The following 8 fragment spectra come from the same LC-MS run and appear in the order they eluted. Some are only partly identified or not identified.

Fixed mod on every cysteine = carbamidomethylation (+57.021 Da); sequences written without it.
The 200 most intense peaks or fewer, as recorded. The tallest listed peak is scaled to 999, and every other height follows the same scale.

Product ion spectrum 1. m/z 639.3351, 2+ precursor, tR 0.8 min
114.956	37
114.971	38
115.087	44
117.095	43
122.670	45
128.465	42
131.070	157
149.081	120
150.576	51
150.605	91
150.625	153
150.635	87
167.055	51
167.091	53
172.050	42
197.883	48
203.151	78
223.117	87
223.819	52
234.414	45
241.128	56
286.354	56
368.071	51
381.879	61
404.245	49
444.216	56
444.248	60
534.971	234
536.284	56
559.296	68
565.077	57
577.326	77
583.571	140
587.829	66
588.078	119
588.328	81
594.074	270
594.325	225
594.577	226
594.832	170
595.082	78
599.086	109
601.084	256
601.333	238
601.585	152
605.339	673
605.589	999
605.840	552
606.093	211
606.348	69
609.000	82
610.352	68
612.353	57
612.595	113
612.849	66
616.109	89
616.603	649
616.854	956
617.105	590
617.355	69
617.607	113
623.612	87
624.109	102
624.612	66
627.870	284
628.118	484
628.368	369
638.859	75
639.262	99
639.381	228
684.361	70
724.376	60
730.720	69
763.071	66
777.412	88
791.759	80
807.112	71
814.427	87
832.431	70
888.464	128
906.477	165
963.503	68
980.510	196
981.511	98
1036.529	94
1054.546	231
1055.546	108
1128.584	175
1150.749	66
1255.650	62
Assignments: no assignments
Leading candidate: unknown

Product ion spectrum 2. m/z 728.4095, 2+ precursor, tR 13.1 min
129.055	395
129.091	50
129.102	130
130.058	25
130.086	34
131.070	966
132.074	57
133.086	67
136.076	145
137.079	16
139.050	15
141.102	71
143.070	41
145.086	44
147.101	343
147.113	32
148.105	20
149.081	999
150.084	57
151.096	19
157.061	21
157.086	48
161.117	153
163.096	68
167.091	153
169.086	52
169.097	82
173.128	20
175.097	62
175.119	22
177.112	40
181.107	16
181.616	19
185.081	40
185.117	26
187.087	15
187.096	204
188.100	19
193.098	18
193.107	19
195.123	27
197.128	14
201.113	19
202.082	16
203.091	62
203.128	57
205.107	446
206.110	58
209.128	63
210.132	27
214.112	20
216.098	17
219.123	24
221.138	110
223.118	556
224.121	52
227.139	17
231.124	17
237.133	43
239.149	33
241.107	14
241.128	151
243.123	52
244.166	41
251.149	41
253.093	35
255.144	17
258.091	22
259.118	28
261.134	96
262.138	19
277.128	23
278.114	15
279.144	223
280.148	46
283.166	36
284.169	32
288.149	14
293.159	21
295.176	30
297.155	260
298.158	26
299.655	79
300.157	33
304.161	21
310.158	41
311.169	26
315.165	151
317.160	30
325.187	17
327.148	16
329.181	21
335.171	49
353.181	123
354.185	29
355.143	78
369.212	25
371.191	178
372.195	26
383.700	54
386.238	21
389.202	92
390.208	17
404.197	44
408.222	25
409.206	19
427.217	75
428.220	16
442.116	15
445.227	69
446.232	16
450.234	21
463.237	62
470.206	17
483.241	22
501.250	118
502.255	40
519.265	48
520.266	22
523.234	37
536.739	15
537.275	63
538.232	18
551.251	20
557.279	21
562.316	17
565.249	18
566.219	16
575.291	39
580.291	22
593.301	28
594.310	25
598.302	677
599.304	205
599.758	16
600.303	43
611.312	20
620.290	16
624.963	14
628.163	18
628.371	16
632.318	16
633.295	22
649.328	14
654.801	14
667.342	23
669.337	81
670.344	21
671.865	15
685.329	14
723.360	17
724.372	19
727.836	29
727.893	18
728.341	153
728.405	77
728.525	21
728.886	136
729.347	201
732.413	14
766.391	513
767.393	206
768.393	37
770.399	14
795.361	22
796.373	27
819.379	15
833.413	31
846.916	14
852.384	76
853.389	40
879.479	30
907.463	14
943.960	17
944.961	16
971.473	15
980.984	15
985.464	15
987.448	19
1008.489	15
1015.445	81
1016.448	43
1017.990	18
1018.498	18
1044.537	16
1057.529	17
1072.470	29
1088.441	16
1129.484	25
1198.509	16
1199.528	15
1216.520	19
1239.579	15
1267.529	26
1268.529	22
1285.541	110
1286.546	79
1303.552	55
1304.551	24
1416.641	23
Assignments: no assignments
Leading candidate: not identified
Some peaks fit a peptide that may have been co-isolated: KSAYGGSSGGYGGSSIPAPPCPK/3 at m/z 728.01, with y1 147.113, y2 244.166, y3 404.197, b4 450.234, y4 501.250, y5 598.302, y6 669.337, y7 766.391, b9 795.361, b10 852.384, y8 879.479, b11 1015.445, b12 1072.470, b13 1129.484, b14 1216.520, b15 1303.552, b16 1416.641

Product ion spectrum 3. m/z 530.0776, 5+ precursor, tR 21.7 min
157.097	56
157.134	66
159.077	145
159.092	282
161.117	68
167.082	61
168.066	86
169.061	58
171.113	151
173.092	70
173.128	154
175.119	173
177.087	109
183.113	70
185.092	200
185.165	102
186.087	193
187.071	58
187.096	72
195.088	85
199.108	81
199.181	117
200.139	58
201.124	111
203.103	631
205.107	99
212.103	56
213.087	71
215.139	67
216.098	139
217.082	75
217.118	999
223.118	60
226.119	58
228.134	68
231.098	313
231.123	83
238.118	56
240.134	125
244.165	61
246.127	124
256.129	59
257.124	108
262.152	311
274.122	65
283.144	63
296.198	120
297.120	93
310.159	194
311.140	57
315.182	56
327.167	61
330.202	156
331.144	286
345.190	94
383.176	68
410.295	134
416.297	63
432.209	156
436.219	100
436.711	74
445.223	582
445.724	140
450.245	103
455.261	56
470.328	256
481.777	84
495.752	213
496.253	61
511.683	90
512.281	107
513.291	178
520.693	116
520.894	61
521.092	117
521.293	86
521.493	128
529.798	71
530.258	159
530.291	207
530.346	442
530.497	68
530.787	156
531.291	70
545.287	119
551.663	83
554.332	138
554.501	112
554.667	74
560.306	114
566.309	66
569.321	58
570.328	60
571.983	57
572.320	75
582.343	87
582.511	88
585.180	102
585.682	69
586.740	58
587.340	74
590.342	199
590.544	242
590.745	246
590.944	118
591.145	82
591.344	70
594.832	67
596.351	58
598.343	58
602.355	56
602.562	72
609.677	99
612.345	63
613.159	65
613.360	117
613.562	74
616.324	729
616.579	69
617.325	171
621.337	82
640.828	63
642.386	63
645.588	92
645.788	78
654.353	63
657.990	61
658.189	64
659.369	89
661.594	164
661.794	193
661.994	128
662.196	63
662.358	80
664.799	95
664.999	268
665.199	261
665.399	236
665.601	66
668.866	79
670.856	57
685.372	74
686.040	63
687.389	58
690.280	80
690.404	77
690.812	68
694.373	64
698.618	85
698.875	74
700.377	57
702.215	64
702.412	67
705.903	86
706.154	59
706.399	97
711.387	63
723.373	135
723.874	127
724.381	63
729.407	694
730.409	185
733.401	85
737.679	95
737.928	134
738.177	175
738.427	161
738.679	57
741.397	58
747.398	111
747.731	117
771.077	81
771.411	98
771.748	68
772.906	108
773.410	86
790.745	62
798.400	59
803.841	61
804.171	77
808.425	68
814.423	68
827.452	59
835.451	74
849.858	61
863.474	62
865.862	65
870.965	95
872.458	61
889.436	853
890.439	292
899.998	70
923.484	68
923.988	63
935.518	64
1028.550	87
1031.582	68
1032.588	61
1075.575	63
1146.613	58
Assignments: no assignments
Leading candidate: unassigned

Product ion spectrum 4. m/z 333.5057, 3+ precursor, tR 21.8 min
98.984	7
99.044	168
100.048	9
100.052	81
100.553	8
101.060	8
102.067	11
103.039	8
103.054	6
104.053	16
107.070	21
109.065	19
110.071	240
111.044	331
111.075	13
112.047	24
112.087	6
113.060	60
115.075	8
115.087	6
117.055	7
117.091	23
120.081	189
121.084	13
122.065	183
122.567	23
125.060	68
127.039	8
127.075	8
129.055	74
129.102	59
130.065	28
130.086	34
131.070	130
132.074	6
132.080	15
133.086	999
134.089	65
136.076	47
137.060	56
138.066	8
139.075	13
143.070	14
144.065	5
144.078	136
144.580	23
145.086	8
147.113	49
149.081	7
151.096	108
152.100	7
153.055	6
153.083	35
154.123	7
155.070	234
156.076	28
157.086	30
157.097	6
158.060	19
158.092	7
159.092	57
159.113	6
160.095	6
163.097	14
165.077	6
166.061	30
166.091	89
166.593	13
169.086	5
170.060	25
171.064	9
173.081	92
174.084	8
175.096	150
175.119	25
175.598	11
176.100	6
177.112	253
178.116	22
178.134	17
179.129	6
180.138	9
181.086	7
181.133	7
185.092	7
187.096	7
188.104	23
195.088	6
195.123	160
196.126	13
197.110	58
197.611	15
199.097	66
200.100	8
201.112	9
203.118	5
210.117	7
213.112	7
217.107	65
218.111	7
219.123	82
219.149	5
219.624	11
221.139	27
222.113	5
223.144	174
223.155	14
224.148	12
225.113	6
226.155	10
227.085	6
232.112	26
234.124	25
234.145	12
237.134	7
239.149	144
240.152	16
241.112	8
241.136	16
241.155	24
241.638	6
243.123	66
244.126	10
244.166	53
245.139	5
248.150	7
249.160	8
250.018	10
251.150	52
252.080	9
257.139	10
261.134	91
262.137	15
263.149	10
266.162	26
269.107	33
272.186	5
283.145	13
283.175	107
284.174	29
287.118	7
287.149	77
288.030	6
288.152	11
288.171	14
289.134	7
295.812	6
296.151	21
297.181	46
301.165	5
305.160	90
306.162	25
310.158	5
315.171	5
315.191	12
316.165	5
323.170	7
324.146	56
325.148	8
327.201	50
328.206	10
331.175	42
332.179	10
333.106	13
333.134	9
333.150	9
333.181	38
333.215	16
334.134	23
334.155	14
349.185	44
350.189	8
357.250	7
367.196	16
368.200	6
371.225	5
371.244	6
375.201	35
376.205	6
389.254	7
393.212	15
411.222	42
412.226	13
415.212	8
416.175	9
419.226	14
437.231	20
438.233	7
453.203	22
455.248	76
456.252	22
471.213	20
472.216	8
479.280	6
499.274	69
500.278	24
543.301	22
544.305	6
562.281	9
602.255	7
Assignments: no assignments
Leading candidate: unknown

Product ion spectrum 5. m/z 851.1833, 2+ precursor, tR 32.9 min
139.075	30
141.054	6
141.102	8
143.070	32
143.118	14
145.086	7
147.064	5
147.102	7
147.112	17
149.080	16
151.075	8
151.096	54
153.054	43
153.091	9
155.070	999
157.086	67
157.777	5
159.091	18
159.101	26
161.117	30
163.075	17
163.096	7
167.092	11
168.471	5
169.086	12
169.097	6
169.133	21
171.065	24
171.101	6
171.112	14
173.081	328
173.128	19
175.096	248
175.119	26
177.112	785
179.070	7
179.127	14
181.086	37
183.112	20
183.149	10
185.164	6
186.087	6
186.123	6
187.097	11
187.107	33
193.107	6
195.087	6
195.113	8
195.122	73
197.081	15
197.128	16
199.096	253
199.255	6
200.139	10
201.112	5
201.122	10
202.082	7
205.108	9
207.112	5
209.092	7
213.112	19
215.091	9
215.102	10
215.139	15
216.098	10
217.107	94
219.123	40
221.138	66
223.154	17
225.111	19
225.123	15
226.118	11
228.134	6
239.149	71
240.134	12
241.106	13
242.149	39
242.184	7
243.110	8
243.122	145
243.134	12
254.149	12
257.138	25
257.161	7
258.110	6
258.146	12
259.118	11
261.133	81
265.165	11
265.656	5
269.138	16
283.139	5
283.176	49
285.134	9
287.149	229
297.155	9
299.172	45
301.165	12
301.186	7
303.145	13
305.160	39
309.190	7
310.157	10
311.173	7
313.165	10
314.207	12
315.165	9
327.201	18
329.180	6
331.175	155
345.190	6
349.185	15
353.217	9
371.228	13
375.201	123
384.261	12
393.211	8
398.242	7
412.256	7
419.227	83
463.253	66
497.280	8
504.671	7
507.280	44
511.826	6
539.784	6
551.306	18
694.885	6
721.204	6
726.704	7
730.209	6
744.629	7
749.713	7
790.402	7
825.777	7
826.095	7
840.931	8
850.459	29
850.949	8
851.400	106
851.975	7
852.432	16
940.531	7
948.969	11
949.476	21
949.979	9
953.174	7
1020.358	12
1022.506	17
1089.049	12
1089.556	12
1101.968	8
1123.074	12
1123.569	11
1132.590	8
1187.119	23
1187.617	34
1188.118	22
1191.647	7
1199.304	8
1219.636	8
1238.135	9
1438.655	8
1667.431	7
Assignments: no assignments
Leading candidate: no confident match

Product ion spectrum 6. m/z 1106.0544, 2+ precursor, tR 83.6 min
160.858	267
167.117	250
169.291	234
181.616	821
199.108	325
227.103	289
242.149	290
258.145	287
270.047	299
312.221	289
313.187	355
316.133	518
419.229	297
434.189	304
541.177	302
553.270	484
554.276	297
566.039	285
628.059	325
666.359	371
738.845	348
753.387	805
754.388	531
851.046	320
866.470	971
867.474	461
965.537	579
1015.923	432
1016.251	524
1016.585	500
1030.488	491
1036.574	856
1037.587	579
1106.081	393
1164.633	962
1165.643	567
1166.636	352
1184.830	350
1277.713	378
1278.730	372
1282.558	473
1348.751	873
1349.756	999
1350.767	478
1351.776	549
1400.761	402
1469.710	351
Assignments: no assignments
Leading candidate: no peptide assigned

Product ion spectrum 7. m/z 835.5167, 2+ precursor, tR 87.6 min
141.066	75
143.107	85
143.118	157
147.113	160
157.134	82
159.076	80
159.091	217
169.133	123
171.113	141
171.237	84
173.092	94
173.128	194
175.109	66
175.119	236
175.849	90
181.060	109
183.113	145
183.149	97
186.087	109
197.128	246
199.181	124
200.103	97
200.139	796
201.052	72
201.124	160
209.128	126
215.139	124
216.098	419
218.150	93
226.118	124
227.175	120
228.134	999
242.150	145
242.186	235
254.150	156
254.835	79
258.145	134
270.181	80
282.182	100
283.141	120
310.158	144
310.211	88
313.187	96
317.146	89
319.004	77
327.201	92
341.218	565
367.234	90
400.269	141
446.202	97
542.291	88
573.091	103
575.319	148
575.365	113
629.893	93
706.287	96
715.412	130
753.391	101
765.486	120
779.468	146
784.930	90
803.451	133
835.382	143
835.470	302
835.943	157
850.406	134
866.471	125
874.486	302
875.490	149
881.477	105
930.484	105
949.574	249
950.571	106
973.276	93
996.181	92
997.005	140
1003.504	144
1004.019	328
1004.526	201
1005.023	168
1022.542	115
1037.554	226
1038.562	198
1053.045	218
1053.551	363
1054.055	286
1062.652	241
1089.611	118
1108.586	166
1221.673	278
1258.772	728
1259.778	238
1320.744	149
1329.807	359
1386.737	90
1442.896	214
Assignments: y1 147.113, y7 779.468, y9 949.574, y10 1062.652, y12 1258.772, y12++ 629.893, y13 1329.807, y14 1442.896, b2 228.134, b3 341.218, a2 200.139, internal GIS 258.145, internal VIG 270.181, internal IAP 282.182, internal PVI 310.211, internal PVIG 367.234, y9 M+1 950.571, y12 M+1 1259.778
Leading candidate: NIIAPVIGISVVFLSK, 90%
Intensity explained: 32% | Bonds covered: 7 of 15 | Residues the ladder does not order: N1-I2, P5-V6, G8-I9, S10-S15

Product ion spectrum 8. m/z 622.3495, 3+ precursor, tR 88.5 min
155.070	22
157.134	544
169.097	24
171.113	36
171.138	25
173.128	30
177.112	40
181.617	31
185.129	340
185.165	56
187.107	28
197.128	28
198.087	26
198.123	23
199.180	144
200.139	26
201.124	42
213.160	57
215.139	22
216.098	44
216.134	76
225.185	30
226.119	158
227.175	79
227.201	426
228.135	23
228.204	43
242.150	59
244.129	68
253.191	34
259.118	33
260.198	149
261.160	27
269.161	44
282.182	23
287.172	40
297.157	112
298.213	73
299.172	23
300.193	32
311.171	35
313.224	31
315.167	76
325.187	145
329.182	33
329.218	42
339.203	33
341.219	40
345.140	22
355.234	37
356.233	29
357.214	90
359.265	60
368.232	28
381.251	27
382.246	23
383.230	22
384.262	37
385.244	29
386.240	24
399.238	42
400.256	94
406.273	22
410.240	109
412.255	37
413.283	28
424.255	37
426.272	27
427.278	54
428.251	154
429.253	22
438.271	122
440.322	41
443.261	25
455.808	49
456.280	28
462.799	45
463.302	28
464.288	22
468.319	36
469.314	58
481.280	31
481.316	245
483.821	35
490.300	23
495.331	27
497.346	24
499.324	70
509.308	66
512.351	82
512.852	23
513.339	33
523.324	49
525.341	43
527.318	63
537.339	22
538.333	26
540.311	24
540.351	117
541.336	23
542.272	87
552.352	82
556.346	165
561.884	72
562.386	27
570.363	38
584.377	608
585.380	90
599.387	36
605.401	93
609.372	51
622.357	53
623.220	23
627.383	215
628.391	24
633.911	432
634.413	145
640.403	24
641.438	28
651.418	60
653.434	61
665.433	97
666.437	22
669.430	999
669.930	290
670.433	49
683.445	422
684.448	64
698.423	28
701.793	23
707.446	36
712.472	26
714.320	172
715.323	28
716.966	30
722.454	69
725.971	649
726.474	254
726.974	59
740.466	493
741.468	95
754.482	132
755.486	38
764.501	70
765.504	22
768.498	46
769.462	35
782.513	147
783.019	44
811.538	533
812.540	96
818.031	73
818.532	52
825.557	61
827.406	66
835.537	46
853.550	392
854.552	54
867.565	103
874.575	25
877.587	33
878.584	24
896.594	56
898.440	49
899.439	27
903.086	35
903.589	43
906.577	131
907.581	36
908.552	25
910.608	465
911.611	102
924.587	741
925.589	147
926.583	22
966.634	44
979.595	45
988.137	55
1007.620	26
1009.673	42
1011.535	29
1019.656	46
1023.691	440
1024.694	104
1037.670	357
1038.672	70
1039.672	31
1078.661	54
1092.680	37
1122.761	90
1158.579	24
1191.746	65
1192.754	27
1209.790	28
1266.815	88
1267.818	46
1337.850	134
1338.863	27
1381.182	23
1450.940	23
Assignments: y4 542.272, y6 714.320, y7 827.406, y8 898.440, y9 1011.535, b2 171.113, b7 707.446, y6 M+1 715.323, y8 M+1 899.439
Leading candidate: LGVPIQVFIAIGDGFYR, 45%
Probable co-eluting peptide: ALLSKGLGLAIIAGSVLVKVPQVLK/4 at m/z 622.66, with b2 185.129, y2 260.198, b3 298.213, y3 359.265, b4 385.244, b5 513.339, b6 570.363, y5 584.377, b7 683.445, b8 740.466, y7 811.538, b9 853.550, y8 910.608, b10 924.587, y9 1023.691, b11 1037.670, y10 1122.761, y11 1209.790, y12 1266.815, y13 1337.850, y14 1450.940

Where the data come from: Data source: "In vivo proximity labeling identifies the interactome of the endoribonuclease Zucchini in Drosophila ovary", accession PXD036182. Sample source (organism): Drosophila melanogaster. Experimental condition: material: ovary; genotype: transgenic Zucchini-TurboID; treatment: bait: Zucchini-TurboID; extract: streptavidin-enriched biotinylated peptides. Protease: trypsin. These are HCD spectra acquired on Orbitrap Eclipse.